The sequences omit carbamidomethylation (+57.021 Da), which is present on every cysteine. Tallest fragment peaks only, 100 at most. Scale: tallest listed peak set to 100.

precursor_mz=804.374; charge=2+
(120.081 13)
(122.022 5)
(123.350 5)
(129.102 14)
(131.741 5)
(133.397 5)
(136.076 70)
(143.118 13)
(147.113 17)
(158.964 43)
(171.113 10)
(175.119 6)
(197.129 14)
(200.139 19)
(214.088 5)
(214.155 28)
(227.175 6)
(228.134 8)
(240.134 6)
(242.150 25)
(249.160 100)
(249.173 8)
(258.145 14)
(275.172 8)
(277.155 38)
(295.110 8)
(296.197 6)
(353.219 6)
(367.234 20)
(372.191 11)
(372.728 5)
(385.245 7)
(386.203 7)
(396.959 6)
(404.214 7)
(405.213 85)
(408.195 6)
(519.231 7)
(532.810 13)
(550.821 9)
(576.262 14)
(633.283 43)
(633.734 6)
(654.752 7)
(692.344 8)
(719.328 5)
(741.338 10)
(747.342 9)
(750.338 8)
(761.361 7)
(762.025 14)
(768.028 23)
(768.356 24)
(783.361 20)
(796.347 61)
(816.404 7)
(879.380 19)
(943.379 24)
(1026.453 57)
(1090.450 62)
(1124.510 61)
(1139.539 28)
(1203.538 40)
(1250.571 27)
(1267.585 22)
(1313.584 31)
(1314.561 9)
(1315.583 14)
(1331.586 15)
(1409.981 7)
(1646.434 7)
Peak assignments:
immonium F 120.08
y1-H2O 129.10
immonium Y 136.08
y1 147.11
internal IQ-CO 214.16
internal IQ 242.15
a2 249.16
y2-NH3 258.15
y2 275.17
b2 277.16
internal FM(+15.99) 295.11
y3-H2O 386.20
y3 404.21
b3 405.21
internal IFM(+15.99) 408.20
y5 576.26
y6 633.28
y7 796.35
y8-CH4SO 879.38
y8 943.38
y9-CH4SO 1026.45
y9 1090.45
y10-CH4SO 1139.54
y10 1203.54
y11-H2O 1313.58
y11-NH3 1314.56
y11 1331.59
Leading candidate: YIQIFM(+15.99)YGGDEQK - very high, 99%
Chemical formula: C73H106N16O23S
Matched intensity: 61%
Bond coverage: 10 of 12
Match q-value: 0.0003
Organism: Nitrososphaera viennensis
Observed mass: 1606.733 Da
Order not fixed by the main ion series: Y1-I2, G9-D10

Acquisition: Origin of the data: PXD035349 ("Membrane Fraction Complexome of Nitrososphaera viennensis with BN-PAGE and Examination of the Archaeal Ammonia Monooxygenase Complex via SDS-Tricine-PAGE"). Sampled organism(s): Nitrososphaera viennensis EN76. The sample: strain: EN76; material: membrane fraction; medium: freshwater medium with ammonium chloride and pyruvate; setting: continuous bioreactor culture; extract: n-dodecyl-beta-D-maltoside solubilised membrane proteins, gel bands. For digestion, trypsin was used. MS instrument: Q Exactive HF. These are deconvoluted peaks, so an ion of higher charge, the precursor included, can appear at its 1+ m/z.